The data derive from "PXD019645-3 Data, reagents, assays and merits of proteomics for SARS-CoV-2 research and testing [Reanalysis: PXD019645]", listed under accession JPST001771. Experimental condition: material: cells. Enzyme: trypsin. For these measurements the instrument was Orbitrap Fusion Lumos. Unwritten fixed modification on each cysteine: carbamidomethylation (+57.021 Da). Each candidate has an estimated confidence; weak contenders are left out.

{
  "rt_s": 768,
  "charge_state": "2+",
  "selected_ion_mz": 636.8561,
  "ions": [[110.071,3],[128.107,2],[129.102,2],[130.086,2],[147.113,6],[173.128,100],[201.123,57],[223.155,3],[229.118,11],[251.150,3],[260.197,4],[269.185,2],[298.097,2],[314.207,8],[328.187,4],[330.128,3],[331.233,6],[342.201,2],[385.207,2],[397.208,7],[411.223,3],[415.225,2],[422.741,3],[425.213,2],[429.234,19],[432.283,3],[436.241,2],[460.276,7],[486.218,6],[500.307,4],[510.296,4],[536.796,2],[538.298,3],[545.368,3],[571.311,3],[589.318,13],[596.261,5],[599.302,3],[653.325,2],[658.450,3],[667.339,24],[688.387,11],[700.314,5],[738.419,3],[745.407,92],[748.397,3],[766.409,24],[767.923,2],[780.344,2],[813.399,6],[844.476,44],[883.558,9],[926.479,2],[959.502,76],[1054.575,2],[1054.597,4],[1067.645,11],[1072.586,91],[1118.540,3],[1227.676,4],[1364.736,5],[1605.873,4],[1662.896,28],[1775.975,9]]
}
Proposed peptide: SILDVGVEEAIK
Probability correct: 99%
Modifications: none
Elemental formula: C56H97N13O20
Calculated monoisotopic mass: 1271.6973 Da
Precursor error: +0.3 ppm
Backbone bonds with an ion: 10 of 11
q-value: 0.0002
Order not shown by the fragments: S1-I2
Fragment matches: y1-H2O at 129.102, y1-NH3 at 130.086, y1 at 147.113, a2 at 173.128, b2 at 201.123, LD internal at 229.118, y2 at 260.197, b3 at 314.207, LDV internal at 328.187, EEA internal at 330.128, y3 at 331.233, ILD internal at 342.201, LDVG internal at 385.207, b4-H2O at 411.223, y8²⁺ at 422.741, b4 at 429.234, y4 at 460.276, b5-H2O at 510.296, y10²⁺ at 536.796, y5-H2O at 571.311, y5 at 589.318, y6 at 688.387, y7 at 745.407, y8 at 844.476, y9 at 959.502, y10-H2O at 1054.575, y10 at 1072.586